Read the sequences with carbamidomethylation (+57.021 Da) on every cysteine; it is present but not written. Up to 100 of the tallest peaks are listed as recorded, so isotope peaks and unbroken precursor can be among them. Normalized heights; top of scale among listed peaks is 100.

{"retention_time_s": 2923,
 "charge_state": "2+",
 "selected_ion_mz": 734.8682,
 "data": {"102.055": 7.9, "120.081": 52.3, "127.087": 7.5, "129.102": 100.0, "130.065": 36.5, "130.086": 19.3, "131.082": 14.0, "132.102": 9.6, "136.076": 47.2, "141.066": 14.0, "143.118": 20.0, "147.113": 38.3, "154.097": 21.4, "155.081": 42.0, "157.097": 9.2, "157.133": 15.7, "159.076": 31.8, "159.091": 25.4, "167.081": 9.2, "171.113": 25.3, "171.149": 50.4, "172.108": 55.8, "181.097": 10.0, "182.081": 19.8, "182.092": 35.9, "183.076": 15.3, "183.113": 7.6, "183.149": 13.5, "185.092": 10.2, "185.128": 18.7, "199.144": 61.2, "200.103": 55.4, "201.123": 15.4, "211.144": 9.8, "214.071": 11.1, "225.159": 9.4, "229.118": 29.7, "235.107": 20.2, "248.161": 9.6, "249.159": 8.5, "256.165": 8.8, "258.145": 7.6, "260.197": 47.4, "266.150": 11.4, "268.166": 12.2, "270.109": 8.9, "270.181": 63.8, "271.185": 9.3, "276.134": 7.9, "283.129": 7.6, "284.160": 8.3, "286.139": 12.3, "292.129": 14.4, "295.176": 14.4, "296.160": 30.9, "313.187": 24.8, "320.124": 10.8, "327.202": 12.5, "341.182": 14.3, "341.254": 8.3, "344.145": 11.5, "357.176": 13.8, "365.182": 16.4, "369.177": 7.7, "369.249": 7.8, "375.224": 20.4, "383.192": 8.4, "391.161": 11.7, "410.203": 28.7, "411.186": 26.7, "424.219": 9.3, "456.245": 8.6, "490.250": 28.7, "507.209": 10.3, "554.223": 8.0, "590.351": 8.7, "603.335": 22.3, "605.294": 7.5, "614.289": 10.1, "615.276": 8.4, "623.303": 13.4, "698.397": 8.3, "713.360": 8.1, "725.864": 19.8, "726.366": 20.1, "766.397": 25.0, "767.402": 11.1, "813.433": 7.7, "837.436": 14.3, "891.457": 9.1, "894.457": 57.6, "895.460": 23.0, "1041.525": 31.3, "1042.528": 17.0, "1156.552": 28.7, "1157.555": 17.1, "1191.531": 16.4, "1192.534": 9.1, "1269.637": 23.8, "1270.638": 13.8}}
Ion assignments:
| m/z | ion |
|---|---|
| 129.102 | y1-H2O |
| 894.457 | y8 |
| 172.108 | a2 |
| 200.103 | b2 |
| 120.081 | F immonium |
| 260.197 | y2 |
| 136.076 | Y immonium |
| 147.113 | y1 |
| 182.092 | b2-H2O |
| 1041.525 | y9 |
| 296.160 | b3-NH3 |
| 229.118 | int LD |
| 410.203 | b4-H2O |
| 490.250 | y4 |
| 1156.552 | y10 |
| 411.186 | b4-NH3 |
| 766.397 | y6 |
| 313.187 | b3 |
| 1269.637 | y11 |
| 895.460 | y8 13C |
| 603.335 | y5 |
| 375.224 | y3 |
| 235.107 | int AY |
| 726.366 | precursor-H2O²⁺ 13C |
| 725.864 | precursor-H2O²⁺ |
| 130.086 | y1-NH3 |
| 185.128 | int AL |
| 1157.555 | y10 13C |
| 1042.528 | y9 13C |
| 1191.531 | b11-H2O |
| 157.133 | int AL-CO |
| 201.123 | int LD-CO |
| 183.076 | b2-NH3 |
| 292.129 | int GAY |
| 295.176 | b3-H2O |
| 837.436 | y7 |
| 1270.638 | y11 13C |
| 391.161 | int DFGA |
| 344.145 | int IDD |
| 767.402 | y6 13C |
| 320.124 | int DFG |
| 507.209 | int YIDD |
| 614.289 | b6-H2O |
| 1192.534 | b11-H2O 13C |
| 615.276 | b6-NH3 |
| 276.134 | int FGA |
Proposed peptide: QALDFGAYIDDLK, probability 90%
Mods: none
Precursor error: -1.8 ppm
Matched intensity: 59%
Bond coverage: 11 of 12
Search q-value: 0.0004
Protein match: Thioredoxin reductase (Cthe_1946, A3DGT5)
Residues: 188-200
Measured neutral mass: 1467.722 Da
Stretches of unproven order: Q1-A2

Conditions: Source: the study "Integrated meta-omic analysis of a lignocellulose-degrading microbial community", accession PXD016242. The protease here was trypsin. Instrument: Q Exactive; fragmentation: HCD.